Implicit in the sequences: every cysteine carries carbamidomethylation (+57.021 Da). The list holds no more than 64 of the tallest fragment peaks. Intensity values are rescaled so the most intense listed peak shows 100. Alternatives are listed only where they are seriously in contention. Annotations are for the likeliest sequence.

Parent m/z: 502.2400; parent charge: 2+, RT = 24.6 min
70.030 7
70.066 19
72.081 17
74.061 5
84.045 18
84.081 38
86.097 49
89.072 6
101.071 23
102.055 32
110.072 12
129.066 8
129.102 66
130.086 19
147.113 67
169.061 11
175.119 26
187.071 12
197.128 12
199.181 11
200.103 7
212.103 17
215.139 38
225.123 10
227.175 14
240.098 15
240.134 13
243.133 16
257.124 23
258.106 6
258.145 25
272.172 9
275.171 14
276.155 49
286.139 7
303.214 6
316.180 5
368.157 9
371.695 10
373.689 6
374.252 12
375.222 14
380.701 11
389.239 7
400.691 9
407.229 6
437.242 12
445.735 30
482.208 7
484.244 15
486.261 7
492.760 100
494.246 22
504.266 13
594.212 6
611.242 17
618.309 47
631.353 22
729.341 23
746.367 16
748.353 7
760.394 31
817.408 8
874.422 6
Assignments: 147.113 y1 +K; 276.155 y2 +E; 375.222 y3 +V; 504.266 y4 +E; 618.309 y5 +N; 746.367 y6 +Q; 373.689 y6++; 817.408 y7 +A; 874.422 y8 +G; 187.071 b2 +EG; 258.106 b3 +A; 129.102 y1-H2O; 130.086 y1-NH3; 258.145 y2-H2O; 729.341 y6-NH3; 400.691 y7-NH3++; 169.061 b2-H2O; 240.098 b3-H2O; 368.157 b4-H2O; 611.242 b6-H2O; 102.055 a1; 257.124 internal GAQ; 72.081 imm. V; 84.045 imm. E-H2O; 84.081 imm. K-NH3; 101.071 imm. Q
Call: EGAQNEVEK
ID confidence: 99%
Modifications: none
Chemical formula: C40H66N12O18
Monoisotopic mass: 1002.4618 Da
Precursor error: +3.6 ppm
Bond coverage: 8 of 8
Taxon: Homo sapiens
Measured neutral mass: 1002.465 Da

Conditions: Species sampled: Homo sapiens. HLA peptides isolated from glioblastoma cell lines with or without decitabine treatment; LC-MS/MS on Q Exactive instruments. Conditions of this sample: material: glioblastoma cell line cells. Note that fragmentation was by HCD.